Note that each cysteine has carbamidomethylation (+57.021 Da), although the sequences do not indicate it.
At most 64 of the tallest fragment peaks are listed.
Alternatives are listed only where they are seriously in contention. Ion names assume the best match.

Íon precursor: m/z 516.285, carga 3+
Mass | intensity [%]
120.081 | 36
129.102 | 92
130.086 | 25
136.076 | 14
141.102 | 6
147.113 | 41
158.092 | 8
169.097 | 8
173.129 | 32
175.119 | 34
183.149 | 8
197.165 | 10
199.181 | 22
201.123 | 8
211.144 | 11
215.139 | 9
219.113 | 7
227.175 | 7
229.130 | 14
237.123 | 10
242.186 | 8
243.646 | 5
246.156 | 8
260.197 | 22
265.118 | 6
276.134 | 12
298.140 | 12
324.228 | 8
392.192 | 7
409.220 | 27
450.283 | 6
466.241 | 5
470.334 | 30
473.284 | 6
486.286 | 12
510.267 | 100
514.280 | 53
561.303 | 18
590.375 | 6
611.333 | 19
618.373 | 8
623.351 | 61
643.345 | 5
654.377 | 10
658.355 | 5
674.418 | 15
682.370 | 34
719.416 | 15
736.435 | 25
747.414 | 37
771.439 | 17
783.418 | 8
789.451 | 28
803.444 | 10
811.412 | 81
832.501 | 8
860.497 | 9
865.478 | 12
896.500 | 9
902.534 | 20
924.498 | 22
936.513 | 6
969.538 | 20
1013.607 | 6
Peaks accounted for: y1 = 175.119, y2 = 246.156, y3 = 409.220, y4 = 510.267, y5 = 623.351, y6 = 736.435, y7 = 865.478, y8 = 936.513, b4 = 514.280, b5 = 611.333, b6 = 682.370, b7 = 811.412, b8 = 924.498, y1-NH3 = 158.092, y2-NH3 = 229.130, y3-NH3 = 392.192, b4-CH4SO = 450.283, b6-CH4SO = 618.373, b7-CH4SO = 747.414, b8-CH4SO = 860.497, b10-NH3++ = 561.303, a4 = 486.286, a6 = 654.377, a7 = 783.418, a8 = 896.500, PA-CO internal = 141.102, PA internal = 169.097, PL-CO internal = 183.149, LI-CO internal = 199.181, PL internal = 211.144, IT internal = 215.139, LI internal = 227.175, TY-CO internal = 237.123, TY internal = 265.118, PAE internal = 298.140, imm Y = 136.076
Assignment: M(ox)RPLPAELITYAR, high
Theoretical neutral mass: 1545.8337 Da; Backbone bonds with an ion: 9 of 12; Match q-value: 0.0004; Observed mass: 1545.833 Da; Order not fixed by the main ion series: M1-L4

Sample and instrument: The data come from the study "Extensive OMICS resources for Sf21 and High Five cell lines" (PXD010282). Species listed for the study: Spodoptera frugiperda and Trichoplusia ni. Conditions of this sample: strain: Sf21; material: cells; extract: tryptic peptides, high pH reversed-phase prefractionated; method: MaxQuant Andromeda peak list, HCD FTMS. For digestion, trypsin was used. These are deconvoluted peaks, so an ion of higher charge, the precursor included, can appear at its 1+ m/z.